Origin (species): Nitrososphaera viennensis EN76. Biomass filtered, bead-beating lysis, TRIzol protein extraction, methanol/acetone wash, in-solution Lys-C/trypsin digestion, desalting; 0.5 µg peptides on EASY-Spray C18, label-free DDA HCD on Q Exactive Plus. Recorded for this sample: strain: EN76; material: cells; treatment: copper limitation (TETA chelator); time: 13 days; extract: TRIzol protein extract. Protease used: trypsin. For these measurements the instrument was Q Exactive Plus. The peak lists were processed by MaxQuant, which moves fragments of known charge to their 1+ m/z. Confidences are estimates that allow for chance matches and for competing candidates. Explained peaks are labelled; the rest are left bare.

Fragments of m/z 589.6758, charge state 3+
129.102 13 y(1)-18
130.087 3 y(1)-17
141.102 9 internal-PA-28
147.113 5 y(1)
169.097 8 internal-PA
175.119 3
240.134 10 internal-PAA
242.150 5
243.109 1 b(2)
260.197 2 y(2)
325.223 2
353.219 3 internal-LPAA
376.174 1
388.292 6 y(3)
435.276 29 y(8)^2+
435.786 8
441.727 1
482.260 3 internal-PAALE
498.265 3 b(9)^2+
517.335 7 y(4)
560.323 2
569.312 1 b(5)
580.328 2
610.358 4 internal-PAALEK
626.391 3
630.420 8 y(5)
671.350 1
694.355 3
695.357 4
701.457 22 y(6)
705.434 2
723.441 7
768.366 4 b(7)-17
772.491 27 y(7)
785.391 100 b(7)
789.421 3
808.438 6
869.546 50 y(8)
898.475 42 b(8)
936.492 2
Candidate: NQRLGTDLPAALEKLK
ID confidence: almost certain, 99%
PTMs: none
Elemental formula: C77H135N23O24
Calculated monoisotopic mass: 1766.0050 Da
Explained intensity: 87%
Cleavages seen: 11 of 15
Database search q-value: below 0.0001
Taxon: Nitrososphaera viennensis
Order taken from the database: N1-Q2, R3-G5, T6-D7